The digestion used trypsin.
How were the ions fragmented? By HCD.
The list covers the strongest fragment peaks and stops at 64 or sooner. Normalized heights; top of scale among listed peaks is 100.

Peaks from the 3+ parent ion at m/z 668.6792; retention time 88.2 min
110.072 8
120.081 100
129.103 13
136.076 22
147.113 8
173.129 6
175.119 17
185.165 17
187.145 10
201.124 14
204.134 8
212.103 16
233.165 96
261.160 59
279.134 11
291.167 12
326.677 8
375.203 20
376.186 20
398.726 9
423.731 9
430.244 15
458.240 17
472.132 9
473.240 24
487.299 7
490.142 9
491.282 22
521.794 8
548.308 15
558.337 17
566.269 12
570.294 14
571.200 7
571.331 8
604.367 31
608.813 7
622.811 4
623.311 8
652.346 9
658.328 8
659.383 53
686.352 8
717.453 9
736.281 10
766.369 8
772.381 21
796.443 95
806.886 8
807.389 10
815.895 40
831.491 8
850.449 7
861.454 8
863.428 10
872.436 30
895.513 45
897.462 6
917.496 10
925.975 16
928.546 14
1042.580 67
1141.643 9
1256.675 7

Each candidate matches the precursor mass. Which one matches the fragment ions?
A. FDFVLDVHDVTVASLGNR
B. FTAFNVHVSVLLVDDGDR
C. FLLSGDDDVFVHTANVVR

C fits best.

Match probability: 99%
Annotated peaks: 110.072 imm. H | 120.081 imm. F | 173.129 LS-CO internal | 175.119 y_1 | 201.124 LS internal | 233.165 a_2 | 261.160 b_2 | 398.726 y_7++ | 487.299 y_4 | 521.794 y_9++ | 558.337 y_5 | 571.331 y_10++ | 659.383 y_6 | 686.352 y_12++ | 772.381 y_14++ | 796.443 y_7 | 806.886 y_15-H2O++ | 807.389 b_15-H2O++ | 815.895 y_15++ | 863.428 y_16-H2O++ | 872.436 y_16++ | 895.513 y_8 | 1042.580 y_9 | 1141.643 y_10 | 1256.675 y_11